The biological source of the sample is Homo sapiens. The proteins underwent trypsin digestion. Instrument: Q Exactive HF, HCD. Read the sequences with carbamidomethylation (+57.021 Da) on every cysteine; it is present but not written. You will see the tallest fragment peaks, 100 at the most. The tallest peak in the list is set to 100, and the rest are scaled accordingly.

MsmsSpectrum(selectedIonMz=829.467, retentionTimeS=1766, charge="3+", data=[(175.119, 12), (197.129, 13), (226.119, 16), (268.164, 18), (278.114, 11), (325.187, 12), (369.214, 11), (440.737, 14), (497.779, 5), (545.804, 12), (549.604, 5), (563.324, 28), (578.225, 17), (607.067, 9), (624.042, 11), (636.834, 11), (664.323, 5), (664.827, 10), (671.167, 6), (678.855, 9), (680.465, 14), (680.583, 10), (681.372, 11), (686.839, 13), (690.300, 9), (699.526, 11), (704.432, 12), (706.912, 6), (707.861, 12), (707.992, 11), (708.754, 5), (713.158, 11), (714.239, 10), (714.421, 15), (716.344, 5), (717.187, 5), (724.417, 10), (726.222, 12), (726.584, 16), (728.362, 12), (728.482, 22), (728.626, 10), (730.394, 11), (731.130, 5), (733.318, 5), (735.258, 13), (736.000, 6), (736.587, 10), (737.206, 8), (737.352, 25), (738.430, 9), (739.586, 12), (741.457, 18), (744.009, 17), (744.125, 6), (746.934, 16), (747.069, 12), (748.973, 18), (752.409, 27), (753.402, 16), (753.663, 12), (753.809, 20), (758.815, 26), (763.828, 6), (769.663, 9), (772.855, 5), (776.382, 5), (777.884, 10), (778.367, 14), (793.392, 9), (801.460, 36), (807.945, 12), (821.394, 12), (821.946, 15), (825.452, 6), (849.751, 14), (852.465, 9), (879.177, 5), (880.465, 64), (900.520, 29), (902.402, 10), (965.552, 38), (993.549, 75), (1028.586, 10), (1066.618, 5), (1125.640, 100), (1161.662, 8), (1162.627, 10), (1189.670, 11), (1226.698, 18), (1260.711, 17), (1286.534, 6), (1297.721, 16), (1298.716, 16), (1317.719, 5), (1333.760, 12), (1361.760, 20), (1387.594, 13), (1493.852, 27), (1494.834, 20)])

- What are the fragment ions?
  175.119: y(1), 268.164: internal PVA, 325.187: internal PQV, 369.214: internal PVAT, 440.737: b(8)²⁺, 545.804: b(10)²⁺, 563.324: y(10)²⁺, 681.372: b(6), 714.421: y(6), 738.430: y(14)-H2O²⁺, 752.409: b(7), 801.460: y(7), 852.465: a(8), 880.465: b(8), 900.520: y(8), 965.552: a(9), 993.549: b(9), 1028.586: y(9), 1125.640: y(10), 1189.670: b(11), 1226.698: y(11), 1260.711: b(12), 1297.721: y(12), 1298.716: y(12) isotope, 1333.760: a(13), 1361.760: b(13), 1493.852: y(14)

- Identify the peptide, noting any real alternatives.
  RPIENAAQIPVATPQVSPNTVKR, firm

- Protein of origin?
  Isoform 2 of MAX gene-associated protein (MGA, Q8IWI9-3), residues 1526 to 1548.